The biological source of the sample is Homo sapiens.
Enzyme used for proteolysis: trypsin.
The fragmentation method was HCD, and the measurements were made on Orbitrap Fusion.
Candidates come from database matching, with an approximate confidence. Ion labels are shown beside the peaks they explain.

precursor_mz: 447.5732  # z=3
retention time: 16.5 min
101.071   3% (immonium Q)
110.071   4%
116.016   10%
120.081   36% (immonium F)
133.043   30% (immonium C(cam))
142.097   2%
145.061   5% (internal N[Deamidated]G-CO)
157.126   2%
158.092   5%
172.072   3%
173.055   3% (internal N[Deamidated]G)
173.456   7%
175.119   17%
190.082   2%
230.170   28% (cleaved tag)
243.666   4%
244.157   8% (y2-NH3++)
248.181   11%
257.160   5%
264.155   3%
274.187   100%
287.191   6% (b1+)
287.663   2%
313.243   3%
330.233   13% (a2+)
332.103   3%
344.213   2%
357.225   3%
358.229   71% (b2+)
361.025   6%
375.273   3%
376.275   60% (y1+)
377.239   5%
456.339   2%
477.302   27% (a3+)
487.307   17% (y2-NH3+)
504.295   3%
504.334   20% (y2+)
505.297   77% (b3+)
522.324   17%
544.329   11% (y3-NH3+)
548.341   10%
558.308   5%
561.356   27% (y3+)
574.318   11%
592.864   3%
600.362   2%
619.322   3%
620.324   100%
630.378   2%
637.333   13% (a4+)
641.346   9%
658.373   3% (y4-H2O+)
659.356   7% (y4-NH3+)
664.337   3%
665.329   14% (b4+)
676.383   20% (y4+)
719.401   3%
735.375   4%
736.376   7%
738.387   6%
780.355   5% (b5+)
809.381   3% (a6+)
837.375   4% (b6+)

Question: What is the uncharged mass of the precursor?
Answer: The value is 1339.698 Da, the product of (m/z − 1.00728) and 3.

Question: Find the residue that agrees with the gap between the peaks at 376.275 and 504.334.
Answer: A difference of 128.059 is observed; it matches glutamine (Q), residue mass 128.059.

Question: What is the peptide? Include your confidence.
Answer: [TMT6plex]-GAFC[Carbamidomethyl]N[Deamidated]GQK[TMT6plex] [99%]

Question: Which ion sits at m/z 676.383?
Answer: The identity of the m/z 676.383 peak is y4+: the last 4 residues (NGQK), charge 1+.

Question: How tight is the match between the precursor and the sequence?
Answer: The error is +1.3 ppm, given a calculated m/z of 447.5726.